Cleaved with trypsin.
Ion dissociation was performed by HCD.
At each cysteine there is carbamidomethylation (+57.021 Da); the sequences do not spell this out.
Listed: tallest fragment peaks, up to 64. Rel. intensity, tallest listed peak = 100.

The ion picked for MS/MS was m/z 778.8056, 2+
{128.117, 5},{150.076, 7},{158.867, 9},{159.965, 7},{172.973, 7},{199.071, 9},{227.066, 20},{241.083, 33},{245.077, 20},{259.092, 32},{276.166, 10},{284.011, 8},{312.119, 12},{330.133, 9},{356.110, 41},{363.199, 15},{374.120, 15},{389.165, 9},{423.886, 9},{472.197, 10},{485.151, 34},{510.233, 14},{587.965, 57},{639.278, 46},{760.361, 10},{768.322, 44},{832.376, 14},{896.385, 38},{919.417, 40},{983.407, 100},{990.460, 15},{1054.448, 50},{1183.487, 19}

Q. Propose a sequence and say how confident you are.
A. EDEEASQEEM(+15.99)STR
Confidence: 0.99

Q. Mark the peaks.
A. 227.07 is b2-H2O, 241.08 is int. EE-H2O, 245.08 is b2, 259.09 is int. EE, 276.17 is y2, 312.12 is int. EEA-H2O, 330.13 is int. EEA, 356.11 is b3-H2O, 363.20 is y3, 374.12 is b3, 485.15 is b4-H2O, 510.23 is y4, 639.28 is y5, 768.32 is y6, 832.38 is y7-CH4SO, 896.39 is y7, 919.42 is y8-CH4SO, 983.41 is y8, 1054.45 is y9, 1183.49 is y10

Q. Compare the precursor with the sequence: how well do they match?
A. Theoretical m/z = 778.8045, thus error = +1.4 ppm.

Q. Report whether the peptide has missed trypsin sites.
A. No site was missed.

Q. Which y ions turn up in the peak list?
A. y2, y3, y4, y5, y6, y7, y8, y9 and y10.